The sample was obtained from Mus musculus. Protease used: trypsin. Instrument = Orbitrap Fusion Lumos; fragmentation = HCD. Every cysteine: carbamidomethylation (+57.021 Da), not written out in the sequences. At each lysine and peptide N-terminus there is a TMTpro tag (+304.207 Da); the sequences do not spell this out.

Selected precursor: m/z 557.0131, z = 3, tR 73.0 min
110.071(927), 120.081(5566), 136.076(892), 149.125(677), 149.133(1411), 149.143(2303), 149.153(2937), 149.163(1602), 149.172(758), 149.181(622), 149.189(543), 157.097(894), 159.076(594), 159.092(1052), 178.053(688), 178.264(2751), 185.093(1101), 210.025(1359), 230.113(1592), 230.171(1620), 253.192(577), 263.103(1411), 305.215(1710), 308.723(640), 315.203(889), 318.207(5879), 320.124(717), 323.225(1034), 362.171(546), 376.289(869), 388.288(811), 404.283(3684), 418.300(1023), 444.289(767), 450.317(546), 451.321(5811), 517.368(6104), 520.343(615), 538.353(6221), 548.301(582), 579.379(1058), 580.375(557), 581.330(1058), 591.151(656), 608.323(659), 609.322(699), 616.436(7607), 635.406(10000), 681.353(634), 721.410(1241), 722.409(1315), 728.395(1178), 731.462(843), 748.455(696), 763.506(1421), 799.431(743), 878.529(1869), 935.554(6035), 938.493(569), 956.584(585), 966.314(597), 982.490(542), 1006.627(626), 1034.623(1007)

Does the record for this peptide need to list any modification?
No, none to report.

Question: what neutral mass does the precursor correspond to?
1668.017 Da, calculated as (m/z − 1.00728) × 3.

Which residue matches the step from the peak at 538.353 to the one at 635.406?
The interval measures 97.053 and matches proline (P), residue mass 97.053.

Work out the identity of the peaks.
635.406 -> y3 | 616.436 -> b3 | 538.353 -> y2 | 517.368 -> b2 | 935.554 -> b6 | 318.207 -> y3^2+ | 451.321 -> y1 | 120.081 -> F immonium | 404.283 -> b1 | 878.529 -> b5 | 305.215 -> tag ion | 763.506 -> b4 | 263.103 -> int. FD | 185.093 -> int. PS | 1034.623 -> b7 | 157.097 -> int. GV | 376.289 -> a1 | 320.124 -> int. FDG | 1006.627 -> a7 | 520.343 -> y2-H2O | 362.171 -> int. VFD

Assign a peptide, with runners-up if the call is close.
1. VIVFDGVPSK 0.99

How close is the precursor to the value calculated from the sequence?
Error in ppm: +4.0 (calculated m/z 557.0109).

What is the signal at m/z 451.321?
The ion y1 gives the peak at m/z 451.321; it corresponds to the last residue (K), charge 1+.

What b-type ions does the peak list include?
b1, b2, b3, b4, b5, b6 and b7.